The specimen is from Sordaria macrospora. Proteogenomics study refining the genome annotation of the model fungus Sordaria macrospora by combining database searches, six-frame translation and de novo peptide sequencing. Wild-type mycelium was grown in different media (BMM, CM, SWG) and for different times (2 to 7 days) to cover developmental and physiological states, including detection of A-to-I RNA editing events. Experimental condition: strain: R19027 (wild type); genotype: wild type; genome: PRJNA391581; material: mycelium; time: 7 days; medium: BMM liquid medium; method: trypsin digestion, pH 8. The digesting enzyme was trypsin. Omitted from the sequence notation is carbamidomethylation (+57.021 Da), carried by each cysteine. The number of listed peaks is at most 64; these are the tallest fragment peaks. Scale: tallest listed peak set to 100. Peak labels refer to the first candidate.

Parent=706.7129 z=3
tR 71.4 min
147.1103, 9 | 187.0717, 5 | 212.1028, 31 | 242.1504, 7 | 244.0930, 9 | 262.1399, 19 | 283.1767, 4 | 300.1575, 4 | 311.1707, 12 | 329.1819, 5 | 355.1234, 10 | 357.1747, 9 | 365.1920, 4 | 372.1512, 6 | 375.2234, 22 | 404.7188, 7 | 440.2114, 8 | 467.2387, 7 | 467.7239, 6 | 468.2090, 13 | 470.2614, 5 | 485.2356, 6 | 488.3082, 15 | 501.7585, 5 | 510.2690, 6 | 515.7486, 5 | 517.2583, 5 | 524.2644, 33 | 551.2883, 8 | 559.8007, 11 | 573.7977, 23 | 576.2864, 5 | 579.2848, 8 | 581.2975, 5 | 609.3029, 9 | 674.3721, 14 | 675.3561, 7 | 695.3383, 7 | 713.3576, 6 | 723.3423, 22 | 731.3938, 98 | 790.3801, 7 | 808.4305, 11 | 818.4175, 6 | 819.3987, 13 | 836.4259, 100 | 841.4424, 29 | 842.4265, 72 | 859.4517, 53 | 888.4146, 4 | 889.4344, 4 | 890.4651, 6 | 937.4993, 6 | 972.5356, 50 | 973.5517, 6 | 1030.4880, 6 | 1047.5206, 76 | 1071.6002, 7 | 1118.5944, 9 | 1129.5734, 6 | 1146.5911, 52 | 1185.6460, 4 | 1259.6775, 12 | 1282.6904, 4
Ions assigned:
* 147.1103 = y1 +K
* 262.1399 = y2 +D
* 375.2234 = y3 +L
* 488.3082 = y4 +I
* 674.3721 = y6 +GE
* 731.3938 = y7 +G
* 859.4517 = y8 +Q
* 972.5356 = y9 +L
* 1071.6002 = y10 +V
* 1185.6460 = y11 +N
* 1282.6904 = y12 +P
* 609.3029 = b6
* 723.3423 = b7 +N
* 836.4259 = b8 +L
* 467.2387 = b9(2+) +P
* 1047.5206 = b10 +N
* 524.2644 = b10(2+)
* 1146.5911 = b11 +V
* 573.7977 = b11(2+)
* 1259.6775 = b12 +L
* 841.4424 = y8-H2O
* 842.4265 = y8-NH3
* 818.4175 = b8-H2O
* 819.3987 = b8-NH3
* 1030.4880 = b10-NH3
* 515.7486 = b10-NH3(2+)
* 1129.5734 = b11-NH3
* 808.4305 = a8
* 1118.5944 = a11
* 187.0717 = int. GE
* 212.1028 = int. PN
* 242.1504 = int. LQ
* 244.0930 = int. GGE
* 300.1575 = int. GEI
* 311.1707 = int. PNV
* 357.1747 = int. GGEI
* 365.1920 = int. HNL
* 372.1512 = int. QGGE
Sequence: SGLDVHNLPNVLQGGEILDK, probability 99%
Modifications: none | Monoisotopic mass: 2117.1117 Da | Species: Sordaria macrospora